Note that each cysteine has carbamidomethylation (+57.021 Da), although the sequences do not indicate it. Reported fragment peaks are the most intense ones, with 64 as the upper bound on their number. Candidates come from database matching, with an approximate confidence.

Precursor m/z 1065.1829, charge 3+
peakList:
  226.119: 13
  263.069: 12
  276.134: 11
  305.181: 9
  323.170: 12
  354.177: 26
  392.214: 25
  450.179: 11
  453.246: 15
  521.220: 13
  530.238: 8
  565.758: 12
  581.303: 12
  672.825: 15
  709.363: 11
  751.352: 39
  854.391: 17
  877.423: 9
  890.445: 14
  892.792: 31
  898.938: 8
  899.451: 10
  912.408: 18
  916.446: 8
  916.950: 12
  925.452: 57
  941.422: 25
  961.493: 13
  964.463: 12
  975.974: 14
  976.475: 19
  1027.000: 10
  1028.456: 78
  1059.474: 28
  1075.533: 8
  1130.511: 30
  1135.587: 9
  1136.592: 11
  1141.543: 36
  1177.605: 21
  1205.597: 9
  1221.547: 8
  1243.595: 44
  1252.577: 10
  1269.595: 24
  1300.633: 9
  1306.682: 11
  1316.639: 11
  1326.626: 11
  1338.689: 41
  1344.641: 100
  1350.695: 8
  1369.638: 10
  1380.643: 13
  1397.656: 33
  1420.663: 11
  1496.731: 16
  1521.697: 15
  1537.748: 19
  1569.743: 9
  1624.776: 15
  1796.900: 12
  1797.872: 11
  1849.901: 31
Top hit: FRETCFAFALTPQQVQQISSSM[Oxidation]DISGTK, probability 99%
Modified residues: oxidation on M22; Elemental formula: C138H217N37O46S2; Matched intensity: 72%; Cleavages seen: 15 of 27; Measured neutral mass: 3192.527 Da
Fragment annotation: 305.181 -> y3 | 392.214 -> y4 | 854.391 -> y8 | 941.422 -> y9 | 1028.456 -> y10 | 1141.543 -> y11 | 1269.595 -> y12 | 1397.656 -> y13 | 1496.731 -> y14 | 1624.776 -> y15 | 1849.901 -> y17 | 925.452 -> y17(2+) | 975.974 -> y18(2+) | 912.408 -> b7 | 1059.474 -> b8 | 530.238 -> b8(2+) | 1130.511 -> b9 | 565.758 -> b9(2+) | 1243.595 -> b10 | 1344.641 -> b11 | 672.825 -> b11(2+) | 1569.743 -> b13 | 1796.900 -> b15 | 898.938 -> b15(2+) | 1027.000 -> b17(2+) | 877.423 -> y9-CH4SO | 964.463 -> y10-CH4SO | 1252.577 -> y12-NH3 | 1380.643 -> y13-NH3 | 916.446 -> y17-H2O(2+) | 916.950 -> y17-NH3(2+) | 1326.626 -> b11-H2O | 1205.597 -> b21-NH3(2+) | 1316.639 -> a11 | 226.119 -> int PQ | 263.069 -> int M[Oxidation]D | 354.177 -> int PQQ | 453.246 -> int PQQV | 581.303 -> int PQQVQ | 709.363 -> int PQQVQQ | 976.475 -> y18(2+) iso1

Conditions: Taxon: Homo sapiens. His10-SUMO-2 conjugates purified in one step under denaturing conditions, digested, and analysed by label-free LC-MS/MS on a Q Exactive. The sample: strain: U2OS; treatment: hydroxyurea; time: 24 h; extract: His10-SUMO-2 conjugate purification (denaturing). The digestion used trypsin. Peptides were fragmented with HCD.